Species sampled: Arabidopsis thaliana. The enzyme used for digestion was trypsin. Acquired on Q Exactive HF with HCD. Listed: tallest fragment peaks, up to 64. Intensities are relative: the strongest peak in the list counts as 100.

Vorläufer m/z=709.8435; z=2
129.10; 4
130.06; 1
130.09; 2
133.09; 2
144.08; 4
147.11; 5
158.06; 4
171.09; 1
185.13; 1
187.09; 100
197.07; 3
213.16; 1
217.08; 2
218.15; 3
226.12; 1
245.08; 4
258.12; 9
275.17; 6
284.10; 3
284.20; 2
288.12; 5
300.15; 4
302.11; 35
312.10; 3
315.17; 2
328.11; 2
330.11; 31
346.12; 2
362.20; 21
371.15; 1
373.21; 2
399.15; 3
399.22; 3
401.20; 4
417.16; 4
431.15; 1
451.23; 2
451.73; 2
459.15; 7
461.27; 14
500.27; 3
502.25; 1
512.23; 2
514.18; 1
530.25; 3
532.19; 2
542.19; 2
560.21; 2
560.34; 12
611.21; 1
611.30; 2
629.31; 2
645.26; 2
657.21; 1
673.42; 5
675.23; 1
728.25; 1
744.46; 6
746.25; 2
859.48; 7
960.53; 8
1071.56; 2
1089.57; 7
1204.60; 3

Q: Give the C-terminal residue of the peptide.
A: K, lysine.

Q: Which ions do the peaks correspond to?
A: [(147.11, "y1"), (218.15, "y2"), (275.17, "y3"), (362.20, "y4"), (461.27, "y5"), (560.34, "y6"), (673.42, "y7"), (744.46, "y8"), (859.48, "y9"), (960.53, "y10"), (1089.57, "y11"), (1204.60, "y12"), (330.11, "b2"), (459.15, "b3"), (675.23, "b5"), (746.25, "b6"), (129.10, "y1-H2O"), (130.09, "y1-NH3"), (1071.56, "y11-H2O"), (312.10, "b2-H2O"), (542.19, "b4-H2O"), (657.21, "b5-H2O"), (728.25, "b6-H2O"), (187.09, "a1"), (302.11, "a2"), (431.15, "a3"), (185.13, "internal AI"), (213.16, "internal IV"), (217.08, "internal TD"), (245.08, "internal DE"), (284.20, "internal AIV"), (288.12, "internal TDA"), (300.15, "internal DAI"), (315.17, "internal VSGA"), (328.11, "internal DET-H2O"), (346.12, "internal DET"), (399.22, "internal DAIV"), (401.20, "internal TDAI"), (417.16, "internal ETDA")]

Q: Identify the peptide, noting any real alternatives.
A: (+27.99)-WDETDAIVVSGAK
ID confidence: 0.90
Not ruled out: none

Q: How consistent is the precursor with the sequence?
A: The theoretical value, m/z 709.8435, yields a relative error of -0.1 ppm.

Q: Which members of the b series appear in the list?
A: b2, b3, b5 and b6.

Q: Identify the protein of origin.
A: Inactive poly [ADP-ribose] polymerase RCD1 (RCD1, Q8RY59), residues 254 to 266 (not unique: other genes encoding it, 4).